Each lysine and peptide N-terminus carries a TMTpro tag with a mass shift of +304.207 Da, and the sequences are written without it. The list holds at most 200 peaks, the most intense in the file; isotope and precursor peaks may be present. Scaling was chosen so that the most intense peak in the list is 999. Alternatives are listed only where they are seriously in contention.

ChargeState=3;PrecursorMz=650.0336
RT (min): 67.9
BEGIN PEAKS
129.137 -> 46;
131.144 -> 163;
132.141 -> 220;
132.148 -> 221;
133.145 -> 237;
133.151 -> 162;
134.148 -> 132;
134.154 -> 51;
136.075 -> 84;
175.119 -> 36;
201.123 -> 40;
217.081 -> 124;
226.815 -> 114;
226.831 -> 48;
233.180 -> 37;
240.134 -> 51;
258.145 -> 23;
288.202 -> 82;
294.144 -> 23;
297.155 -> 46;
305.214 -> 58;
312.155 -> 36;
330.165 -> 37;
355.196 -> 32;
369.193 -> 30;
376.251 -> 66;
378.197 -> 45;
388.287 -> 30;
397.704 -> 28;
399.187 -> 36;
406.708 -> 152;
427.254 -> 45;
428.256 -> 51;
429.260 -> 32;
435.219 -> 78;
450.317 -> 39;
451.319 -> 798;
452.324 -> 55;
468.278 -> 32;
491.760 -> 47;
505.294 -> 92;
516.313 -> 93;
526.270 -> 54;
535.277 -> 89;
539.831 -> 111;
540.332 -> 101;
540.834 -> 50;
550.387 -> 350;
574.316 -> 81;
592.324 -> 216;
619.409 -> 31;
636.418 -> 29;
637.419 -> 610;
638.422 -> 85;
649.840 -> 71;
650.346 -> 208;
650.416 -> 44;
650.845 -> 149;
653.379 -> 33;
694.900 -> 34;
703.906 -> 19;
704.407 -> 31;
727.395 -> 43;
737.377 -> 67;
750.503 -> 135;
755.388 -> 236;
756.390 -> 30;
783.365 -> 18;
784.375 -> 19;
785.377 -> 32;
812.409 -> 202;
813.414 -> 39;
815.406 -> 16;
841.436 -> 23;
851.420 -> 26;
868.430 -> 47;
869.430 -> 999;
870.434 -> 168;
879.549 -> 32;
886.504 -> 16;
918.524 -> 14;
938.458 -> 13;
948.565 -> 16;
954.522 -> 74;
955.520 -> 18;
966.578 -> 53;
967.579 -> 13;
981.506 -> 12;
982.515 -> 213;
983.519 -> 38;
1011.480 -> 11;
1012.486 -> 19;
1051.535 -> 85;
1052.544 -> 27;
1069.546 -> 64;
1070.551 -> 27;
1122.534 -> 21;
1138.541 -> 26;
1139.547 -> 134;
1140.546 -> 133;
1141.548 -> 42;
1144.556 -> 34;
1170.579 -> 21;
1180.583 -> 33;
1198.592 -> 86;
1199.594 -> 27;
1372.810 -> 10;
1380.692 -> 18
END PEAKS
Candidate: AESYGGISELSVK
Reliability: 99%
Other possibilities: none found
Chemical formula: C74[13C]14H144N16[15N]4O28; Precursor error: -1.0 ppm; Backbone bonds with an ion: 12 of 12; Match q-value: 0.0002; Protein: Bdellovibrio beta-sandwich domain-containing protein (Bd1045, Q6MP23); Residues: 157-169; Observed mass: 1947.079 Da; Stretches of unproven order: none
Ion assignments: 869.43 = b6+; 451.32 = y1+; 637.42 = y3+; 550.39 = y2+; 133.15 = reporter; 755.39 = b4+; 132.15 = reporter; 132.14 = reporter; 592.32 = b3+; 982.52 = b7+; 812.41 = b5+; 870.43 = b6+ isotope; 131.14 = reporter; 133.15 = reporter; 750.50 = y4+; 134.15 = reporter; 217.08 = internal ES; 505.29 = b2+; 1198.59 = b9+; 1051.54 = b8-H2O+; 638.42 = y3+ isotope; 136.08 = immonium Y; 574.32 = b3-H2O+; 954.52 = a7+; 737.38 = b4-H2O+; 376.25 = b1+; 1069.55 = b8+; 305.21 = cleaved tag; 452.32 = y1+ isotope; 966.58 = y6+; 134.15 = reporter; 240.13 = internal GIS-H2O; 129.14 = reporter; 727.40 = a4+; 201.12 = internal IS; 813.41 = b5+ isotope; 983.52 = b7+ isotope; 330.17 = internal ISE; 312.16 = internal ISE-H2O; 1180.58 = b9-H2O+; 879.55 = y5+; 619.41 = y3-H2O+; 756.39 = b4+ isotope; 1199.59 = b9+ isotope; 1070.55 = b8+ isotope; 1052.54 = b8-H2O+ isotope; 851.42 = b6-H2O+; 258.15 = internal GIS; 841.44 = a6+; 1380.69 = b11-H2O+; 955.52 = a7+ isotope; 948.57 = y6-H2O+; 967.58 = y6+ isotope

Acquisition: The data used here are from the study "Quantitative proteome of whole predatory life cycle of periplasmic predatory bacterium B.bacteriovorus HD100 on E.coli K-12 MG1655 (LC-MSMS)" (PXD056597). The biological source of the sample is Bdellovibrio bacteriovorus HD100. The sample: strain: HD100 and K-12 MG1655; material: cell pellet; genotype: wild type; medium: Ca/HEPES buffer. For digestion, trypsin was used. Run on Orbitrap Fusion Lumos.